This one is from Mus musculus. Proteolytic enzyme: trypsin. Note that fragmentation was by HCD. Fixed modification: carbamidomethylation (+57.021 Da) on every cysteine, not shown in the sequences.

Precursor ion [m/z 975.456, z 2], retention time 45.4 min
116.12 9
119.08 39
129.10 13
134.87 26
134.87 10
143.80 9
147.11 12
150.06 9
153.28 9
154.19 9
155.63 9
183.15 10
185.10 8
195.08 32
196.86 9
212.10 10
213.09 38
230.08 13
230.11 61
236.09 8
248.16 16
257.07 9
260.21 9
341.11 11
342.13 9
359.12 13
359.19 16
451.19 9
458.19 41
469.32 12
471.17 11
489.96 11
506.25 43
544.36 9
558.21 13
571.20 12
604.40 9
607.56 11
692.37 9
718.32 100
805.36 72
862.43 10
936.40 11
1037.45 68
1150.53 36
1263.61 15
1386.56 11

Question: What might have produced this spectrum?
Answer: TQNDEVLLTMSPDEETK
Est. probability: 0.99

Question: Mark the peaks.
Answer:
- y1-H2O, 129.10
- y1, 147.11
- b2-H2O, 212.10
- b2-NH3, 213.09
- int. ND, 230.08
- b2, 230.11
- y2, 248.16
- int. NDE-H2O, 341.11
- int. PDE, 342.13
- int. NDE, 359.12
- y3-H2O, 359.19
- int. NDEV, 458.19
- int. PDEE, 471.17
- y4, 506.25
- b5-NH3, 571.20
- y6, 718.32
- y7, 805.36
- y8, 936.40
- y9, 1037.45
- y10, 1150.53
- y11, 1263.61

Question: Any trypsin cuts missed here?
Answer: None.

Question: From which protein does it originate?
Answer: 2-5A-dependent ribonuclease (Rnasel, Q05921), residues 542 to 558.

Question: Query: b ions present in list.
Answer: b2.